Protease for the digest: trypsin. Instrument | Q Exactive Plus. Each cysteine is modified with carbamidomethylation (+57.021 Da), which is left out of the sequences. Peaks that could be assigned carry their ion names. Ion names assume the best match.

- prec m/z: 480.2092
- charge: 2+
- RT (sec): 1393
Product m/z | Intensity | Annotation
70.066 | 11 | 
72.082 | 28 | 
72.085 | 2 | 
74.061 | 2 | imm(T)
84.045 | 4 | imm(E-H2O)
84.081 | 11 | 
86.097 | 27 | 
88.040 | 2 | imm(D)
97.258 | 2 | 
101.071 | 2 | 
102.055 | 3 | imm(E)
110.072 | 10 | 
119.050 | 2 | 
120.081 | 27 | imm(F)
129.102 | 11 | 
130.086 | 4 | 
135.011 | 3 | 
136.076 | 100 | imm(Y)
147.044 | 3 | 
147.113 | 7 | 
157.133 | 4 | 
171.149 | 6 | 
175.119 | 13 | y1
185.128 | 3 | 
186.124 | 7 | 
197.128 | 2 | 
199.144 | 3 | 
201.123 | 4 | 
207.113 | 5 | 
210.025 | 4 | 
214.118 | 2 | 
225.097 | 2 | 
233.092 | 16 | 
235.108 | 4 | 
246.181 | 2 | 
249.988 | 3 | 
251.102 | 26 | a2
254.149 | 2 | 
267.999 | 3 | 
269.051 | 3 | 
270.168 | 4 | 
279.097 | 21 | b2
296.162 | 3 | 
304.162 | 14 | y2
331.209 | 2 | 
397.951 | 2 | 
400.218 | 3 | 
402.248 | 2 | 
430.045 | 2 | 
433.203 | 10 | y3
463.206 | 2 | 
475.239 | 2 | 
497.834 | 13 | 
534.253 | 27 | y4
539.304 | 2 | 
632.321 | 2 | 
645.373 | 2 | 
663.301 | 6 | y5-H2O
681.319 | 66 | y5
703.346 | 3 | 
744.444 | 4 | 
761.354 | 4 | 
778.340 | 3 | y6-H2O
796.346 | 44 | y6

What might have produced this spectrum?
{"YDFTEER": "99%"}

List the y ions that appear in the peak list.
y1, y2, y3, y4, y5 and y6.

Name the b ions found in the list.
b2.